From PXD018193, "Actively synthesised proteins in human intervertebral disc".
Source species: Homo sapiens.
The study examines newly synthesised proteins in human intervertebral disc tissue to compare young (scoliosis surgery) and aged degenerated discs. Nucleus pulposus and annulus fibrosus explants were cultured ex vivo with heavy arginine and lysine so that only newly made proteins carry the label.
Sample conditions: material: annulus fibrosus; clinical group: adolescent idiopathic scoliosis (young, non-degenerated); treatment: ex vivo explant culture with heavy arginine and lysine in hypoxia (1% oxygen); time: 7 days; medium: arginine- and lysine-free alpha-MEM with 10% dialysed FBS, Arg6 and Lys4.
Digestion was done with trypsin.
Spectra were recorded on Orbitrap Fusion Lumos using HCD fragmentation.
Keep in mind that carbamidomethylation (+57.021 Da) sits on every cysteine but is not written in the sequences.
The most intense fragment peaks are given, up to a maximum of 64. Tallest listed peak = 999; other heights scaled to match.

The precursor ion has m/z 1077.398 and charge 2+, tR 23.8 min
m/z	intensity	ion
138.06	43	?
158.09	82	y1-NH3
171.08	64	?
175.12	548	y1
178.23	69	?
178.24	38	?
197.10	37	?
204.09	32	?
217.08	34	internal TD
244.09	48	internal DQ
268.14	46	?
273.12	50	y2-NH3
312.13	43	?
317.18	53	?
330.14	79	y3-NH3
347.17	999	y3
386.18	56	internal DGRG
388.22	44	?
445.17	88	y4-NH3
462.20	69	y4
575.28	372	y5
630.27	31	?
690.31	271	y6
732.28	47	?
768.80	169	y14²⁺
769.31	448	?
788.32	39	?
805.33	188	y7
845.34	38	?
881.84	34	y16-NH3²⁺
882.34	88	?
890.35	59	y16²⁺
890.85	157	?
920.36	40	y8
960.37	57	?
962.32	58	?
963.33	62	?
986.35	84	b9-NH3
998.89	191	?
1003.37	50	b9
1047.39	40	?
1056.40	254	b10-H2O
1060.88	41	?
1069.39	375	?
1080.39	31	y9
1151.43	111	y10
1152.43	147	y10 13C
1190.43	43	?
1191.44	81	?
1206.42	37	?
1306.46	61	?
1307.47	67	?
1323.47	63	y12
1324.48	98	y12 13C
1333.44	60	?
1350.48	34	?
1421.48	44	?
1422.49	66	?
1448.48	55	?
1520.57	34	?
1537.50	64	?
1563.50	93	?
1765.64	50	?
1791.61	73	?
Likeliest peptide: (+43.01)-DTDQDGRGDACDDDIDGDR
Confidence in the match: leaning
Observed mass: 2152.781 Da